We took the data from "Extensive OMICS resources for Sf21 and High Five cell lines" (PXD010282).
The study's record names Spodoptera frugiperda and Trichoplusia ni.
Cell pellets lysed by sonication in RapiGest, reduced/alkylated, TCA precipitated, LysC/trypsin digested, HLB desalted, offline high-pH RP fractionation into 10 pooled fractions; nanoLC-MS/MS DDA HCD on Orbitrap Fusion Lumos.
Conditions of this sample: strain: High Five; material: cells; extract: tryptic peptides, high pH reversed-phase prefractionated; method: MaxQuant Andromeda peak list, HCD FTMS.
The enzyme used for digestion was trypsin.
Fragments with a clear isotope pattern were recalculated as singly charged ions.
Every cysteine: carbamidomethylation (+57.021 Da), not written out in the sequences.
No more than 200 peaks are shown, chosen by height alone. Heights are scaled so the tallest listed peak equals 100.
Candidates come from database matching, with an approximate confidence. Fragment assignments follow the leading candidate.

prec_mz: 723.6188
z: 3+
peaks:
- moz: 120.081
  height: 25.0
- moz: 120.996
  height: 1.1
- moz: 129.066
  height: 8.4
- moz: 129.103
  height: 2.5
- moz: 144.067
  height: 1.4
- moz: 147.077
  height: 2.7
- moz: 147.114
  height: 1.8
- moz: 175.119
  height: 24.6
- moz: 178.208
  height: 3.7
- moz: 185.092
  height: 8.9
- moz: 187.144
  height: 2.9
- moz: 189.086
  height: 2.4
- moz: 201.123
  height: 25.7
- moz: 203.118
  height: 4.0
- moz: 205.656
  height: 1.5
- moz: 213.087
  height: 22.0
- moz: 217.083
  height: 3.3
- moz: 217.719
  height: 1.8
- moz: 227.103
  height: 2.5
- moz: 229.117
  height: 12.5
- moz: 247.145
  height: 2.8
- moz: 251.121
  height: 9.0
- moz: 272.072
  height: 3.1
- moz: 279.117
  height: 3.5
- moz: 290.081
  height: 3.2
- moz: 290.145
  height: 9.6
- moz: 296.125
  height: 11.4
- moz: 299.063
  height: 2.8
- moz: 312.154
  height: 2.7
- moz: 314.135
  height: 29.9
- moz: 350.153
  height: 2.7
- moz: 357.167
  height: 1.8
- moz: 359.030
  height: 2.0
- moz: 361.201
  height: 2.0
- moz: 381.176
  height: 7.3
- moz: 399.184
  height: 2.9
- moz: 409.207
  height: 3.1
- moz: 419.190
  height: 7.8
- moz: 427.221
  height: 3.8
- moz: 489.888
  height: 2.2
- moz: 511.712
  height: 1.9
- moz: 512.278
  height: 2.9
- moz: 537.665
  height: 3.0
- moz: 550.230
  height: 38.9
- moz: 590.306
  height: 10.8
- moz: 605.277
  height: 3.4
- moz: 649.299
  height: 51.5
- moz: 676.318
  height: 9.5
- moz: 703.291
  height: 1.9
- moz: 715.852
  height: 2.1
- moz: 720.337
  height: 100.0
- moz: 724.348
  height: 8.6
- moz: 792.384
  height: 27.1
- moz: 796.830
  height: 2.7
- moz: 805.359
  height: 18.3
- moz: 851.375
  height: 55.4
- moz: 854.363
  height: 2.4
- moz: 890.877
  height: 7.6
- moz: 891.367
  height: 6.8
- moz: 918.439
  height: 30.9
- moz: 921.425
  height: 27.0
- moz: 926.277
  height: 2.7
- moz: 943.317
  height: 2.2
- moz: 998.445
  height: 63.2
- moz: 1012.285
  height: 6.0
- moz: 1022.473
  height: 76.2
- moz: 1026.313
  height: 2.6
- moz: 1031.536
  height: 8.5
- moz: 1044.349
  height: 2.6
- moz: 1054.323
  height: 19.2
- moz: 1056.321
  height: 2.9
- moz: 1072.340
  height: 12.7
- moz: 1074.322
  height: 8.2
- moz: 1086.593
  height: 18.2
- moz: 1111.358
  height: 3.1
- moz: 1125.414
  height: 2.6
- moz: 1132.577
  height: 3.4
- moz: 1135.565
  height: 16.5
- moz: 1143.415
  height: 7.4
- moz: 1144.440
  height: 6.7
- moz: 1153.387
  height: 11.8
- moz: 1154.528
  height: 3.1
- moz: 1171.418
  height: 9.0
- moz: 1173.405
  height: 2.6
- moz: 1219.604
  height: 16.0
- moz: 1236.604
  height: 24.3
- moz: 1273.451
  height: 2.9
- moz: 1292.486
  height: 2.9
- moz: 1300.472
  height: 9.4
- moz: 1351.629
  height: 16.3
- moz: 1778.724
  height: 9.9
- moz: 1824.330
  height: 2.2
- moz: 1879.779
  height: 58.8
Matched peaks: 175.12 y1 +R; 290.15 y2 +D; 419.19 y3 +E; 550.23 y4 +M; 649.30 y5 +V; 720.34 y6 +A; 851.38 y7 +M; 998.45 y8 +F; 1154.53 y10 +GV; 1778.72 y16; 1879.78 y17 +T; 290.08 b2 +EC; 1072.34 b10; 1171.42 b11 +V; 272.07 b2-H2O; 926.28 b8-H2O; 1300.47 b12-H2O; 1044.35 a10; 1143.42 a11; 129.07 internal GA; 247.15 internal VF; 251.12 internal FM-CO; 279.12 internal FM; 350.15 internal FMA; 120.08 Imm-F
Best hit: ECTGEQCGAGVFMAVMEDR with a sodium ion in place of a proton (+21.982 Da) (unlocalised), probable, 90%